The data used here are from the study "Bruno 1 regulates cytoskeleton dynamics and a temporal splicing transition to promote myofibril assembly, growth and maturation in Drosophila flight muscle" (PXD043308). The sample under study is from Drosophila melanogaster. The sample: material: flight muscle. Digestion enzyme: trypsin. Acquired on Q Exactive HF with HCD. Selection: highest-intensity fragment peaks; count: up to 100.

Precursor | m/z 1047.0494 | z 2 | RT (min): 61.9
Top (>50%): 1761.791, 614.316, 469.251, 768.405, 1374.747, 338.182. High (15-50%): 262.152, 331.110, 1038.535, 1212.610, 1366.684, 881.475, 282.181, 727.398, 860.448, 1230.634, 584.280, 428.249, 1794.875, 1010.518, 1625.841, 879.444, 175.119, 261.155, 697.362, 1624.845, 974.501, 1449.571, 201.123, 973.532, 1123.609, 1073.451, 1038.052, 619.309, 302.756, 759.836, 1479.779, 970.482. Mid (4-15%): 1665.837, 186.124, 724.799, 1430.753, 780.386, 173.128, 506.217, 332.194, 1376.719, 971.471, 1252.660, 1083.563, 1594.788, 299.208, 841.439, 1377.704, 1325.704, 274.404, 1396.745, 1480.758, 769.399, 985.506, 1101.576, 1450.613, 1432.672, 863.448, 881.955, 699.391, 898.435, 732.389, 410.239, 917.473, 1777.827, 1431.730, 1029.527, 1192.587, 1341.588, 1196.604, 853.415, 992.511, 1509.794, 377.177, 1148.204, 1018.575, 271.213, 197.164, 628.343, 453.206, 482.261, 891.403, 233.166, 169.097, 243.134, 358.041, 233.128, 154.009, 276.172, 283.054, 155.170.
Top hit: K(+57.02)LEADINELEIALDHANK
How sure: highly likely
Calculated mass: 2092.0800 Da
Precursor mass error: +2.0 ppm
Matched intensity: 47%
Bonds covered: 15 of 17
Observed mass: 2092.084 Da
Residues whose order the peaks leave open: K1-L2, N17-K18
Peaks accounted for: y2 +NK = 261.155, y3 +A = 332.194, y4 +H = 469.251, y5 +D = 584.280, y6 +L = 697.362, y7 +A = 768.405, y8 +I = 881.475, y9 +E = 1010.518, y10 +L = 1123.609, y11 +E = 1252.660, y12 +N = 1366.684, y13 +I = 1479.779, y14 +D = 1594.788, y15 +A = 1665.837, y16 +E = 1794.875, b2 +K(+57.02)L = 299.208, b3 +E = 428.249, b5 +AD = 614.316, b6 +I = 727.398, b7 +N = 841.439, b8 +E = 970.482, b9 +L = 1083.563, b10 +E = 1212.610, b11 +I = 1325.704, b12 +A = 1396.745, b13 +L = 1509.794, b14 +D = 1624.845, y9-H2O = 992.511, y16-NH3 = 1777.827, b2-NH3 = 282.181, b3-H2O = 410.239, b4-NH3 = 482.261, a2 = 271.213, parent-H2O++ = 1038.052, parent-NH3++ = 1038.535, internal-LE = 243.134, b14 isotope = 1625.841